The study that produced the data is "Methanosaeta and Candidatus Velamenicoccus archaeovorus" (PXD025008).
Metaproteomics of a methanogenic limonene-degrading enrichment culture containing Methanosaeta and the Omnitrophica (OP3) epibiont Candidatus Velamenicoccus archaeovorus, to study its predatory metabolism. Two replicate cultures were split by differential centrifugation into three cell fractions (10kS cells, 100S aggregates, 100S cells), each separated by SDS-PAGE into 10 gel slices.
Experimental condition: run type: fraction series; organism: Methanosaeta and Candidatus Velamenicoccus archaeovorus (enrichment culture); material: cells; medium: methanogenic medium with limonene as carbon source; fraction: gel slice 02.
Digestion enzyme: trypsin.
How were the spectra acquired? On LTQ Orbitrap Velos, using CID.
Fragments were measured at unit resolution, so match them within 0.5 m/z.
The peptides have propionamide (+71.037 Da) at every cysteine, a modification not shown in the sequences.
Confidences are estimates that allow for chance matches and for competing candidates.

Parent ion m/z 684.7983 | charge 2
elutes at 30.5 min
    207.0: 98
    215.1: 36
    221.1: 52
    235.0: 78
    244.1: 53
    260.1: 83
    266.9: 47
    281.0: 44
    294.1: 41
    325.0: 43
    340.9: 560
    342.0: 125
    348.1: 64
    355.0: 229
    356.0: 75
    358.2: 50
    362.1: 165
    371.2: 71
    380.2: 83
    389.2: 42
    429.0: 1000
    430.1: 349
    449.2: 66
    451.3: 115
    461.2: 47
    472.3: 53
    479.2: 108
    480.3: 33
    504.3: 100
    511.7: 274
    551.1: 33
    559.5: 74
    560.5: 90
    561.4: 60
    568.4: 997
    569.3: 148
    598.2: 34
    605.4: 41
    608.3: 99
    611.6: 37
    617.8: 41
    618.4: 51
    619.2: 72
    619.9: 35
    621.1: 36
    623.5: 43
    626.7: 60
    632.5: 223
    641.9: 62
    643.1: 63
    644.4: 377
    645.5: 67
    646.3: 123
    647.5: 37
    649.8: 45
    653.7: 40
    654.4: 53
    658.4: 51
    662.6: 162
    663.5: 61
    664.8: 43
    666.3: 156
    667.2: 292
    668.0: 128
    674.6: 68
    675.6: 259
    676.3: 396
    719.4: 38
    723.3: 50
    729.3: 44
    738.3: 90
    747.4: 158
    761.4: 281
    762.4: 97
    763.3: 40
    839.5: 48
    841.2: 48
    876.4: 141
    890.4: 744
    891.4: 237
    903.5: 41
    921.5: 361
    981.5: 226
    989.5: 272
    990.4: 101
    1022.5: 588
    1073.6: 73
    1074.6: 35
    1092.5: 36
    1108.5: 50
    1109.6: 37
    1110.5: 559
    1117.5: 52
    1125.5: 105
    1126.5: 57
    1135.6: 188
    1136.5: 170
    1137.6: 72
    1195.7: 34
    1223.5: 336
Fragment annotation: y2 +PK 244.1, y3 +N 358.2, y4 +N 472.3, y5 +C 646.3, y6 +D 761.4, y7 +E 890.4, y8 +V 989.5, b3 +MTF 380.2, b4 +V 479.2, b5 +E 608.3, b6 +D 723.3, b9 +CNN 1125.5, b2-H2O 215.1, b3-H2O 362.1, b4-H2O 461.2, b9-NH3 1108.5, a4 451.3, precursor-H2O++ 675.6, b4 M+1 480.3, y6 M+1 762.4, y7 M+1 891.4, y8 M+1 990.4, b9-NH3 M+1 1109.6, b9 M+1 1126.5
Call: MTFVEDCNNPK (99%)
Modified residues: only the fixed ones | Formula: C57H89N15O20S2 | Explained intensity: 23%